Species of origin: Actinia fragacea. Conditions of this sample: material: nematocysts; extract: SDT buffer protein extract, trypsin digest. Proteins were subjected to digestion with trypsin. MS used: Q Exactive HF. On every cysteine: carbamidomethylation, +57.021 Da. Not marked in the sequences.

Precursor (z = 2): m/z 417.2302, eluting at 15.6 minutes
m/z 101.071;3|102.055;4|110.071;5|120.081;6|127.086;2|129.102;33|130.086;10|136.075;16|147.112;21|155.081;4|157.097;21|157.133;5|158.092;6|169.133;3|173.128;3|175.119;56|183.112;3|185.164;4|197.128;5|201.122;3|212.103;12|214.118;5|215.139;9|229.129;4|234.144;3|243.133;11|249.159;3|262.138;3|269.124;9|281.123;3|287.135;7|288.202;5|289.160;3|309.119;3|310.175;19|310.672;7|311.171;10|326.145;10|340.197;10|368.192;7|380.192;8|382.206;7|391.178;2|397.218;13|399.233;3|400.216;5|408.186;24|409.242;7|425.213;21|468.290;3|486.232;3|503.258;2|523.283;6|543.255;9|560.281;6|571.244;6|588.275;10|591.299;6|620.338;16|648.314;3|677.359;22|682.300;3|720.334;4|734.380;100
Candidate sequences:
1. VGGPNVYK	99%
Modifications: none | Monoisotopic mass: 832.4443 Da | Matched intensity: 61% | Backbone bonds with an ion: 7 of 7 | From protein: legumain (LOC116300537, A0A6P8ICH8) | Protein positions: 93-100 | Precursor neutral mass: 832.446 Da | Residues the ladder does not order: none
Peak assignments: 734.380 [y(7)], 129.102 [a(2)], 408.186 [b(5)-NH3], 677.359 [y(6)], 147.112 [y(1)], 425.213 [b(5)], 157.097 [b(2)], 310.175 [y(2)], 136.075 [immonium Y], 620.338 [y(5)], 397.218 [a(5)], 212.103 [PN internal], 130.086 [y(1)-NH3], 311.171 [b(4)], 326.145 [GGPN internal], 269.124 [GPN internal], 409.242 [y(3)], 310.672 [y(5)^2], 368.192 [GPNV internal], 523.283 [y(4)], 214.118 [b(3)], 155.081 [GP internal], 127.086 [GP-CO internal]